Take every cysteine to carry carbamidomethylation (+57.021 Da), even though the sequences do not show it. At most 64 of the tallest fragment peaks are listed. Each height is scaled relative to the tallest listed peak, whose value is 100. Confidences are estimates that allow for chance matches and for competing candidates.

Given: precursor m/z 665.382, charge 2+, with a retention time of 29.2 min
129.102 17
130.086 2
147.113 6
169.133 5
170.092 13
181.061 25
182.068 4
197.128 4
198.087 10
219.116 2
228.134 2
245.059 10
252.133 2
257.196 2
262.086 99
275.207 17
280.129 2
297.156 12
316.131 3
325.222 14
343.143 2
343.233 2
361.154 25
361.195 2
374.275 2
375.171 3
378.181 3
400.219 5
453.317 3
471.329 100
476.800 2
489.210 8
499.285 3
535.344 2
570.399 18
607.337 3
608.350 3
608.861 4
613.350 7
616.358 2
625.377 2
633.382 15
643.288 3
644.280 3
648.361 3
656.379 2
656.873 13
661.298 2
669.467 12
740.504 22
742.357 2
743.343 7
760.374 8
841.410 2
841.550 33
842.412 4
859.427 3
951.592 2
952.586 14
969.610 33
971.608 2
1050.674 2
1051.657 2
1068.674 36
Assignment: NM(+15.99)VQTAVVPVKK
Confidence in the match: 0.99
Mods: oxidation on M2
Chemical formula: C58H104N16O17S
Calculated monoisotopic mass: 1328.7486 Da
Share of listed intensity explained: 86%
Bonds covered: 10 of 11
Taxon: Homo sapiens
Measured neutral mass: 1328.749 Da
Residues whose order the peaks leave open: N1-M2
Fragment ions:
147.113 → y_1+
275.207 → y_2+
374.275 → y_3+
471.329 → y_4+
570.399 → y_5+
669.467 → y_6+
740.504 → y_7+
841.550 → y_8+
969.610 → y_9+
1068.674 → y_10+
262.086 → b_2+
361.154 → b_3+
489.210 → b_4+
661.298 → b_6+
760.374 → b_7+
859.427 → b_8+
129.102 → y_1-H2O+
130.086 → y_1-NH3+
257.196 → y_2-H2O+
453.317 → y_4-H2O+
951.592 → y_9-H2O+
952.586 → y_9-NH3+
476.800 → y_9-NH3++
1050.674 → y_10-H2O+
1051.657 → y_10-NH3+
198.087 → b_2-CH4SO+
245.059 → b_2-NH3+
297.156 → b_3-CH4SO+
343.143 → b_3-H2O+
643.288 → b_6-H2O+
742.357 → b_7-H2O+
743.343 → b_7-NH3+
842.412 → b_8-NH3+
633.382 → prec-CH4SO++
656.379 → prec-H2O++
656.873 → prec-NH3++
169.133 → int(VP-CO)
197.128 → int(VP)
228.134 → int(VQ)
325.222 → int(PVK)
375.171 → int(M(+15.99)VQ)
400.219 → int(VQTA)

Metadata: The specimen is from Homo sapiens. Proteins were proteolysed with trypsin. Ions fragmented via HCD.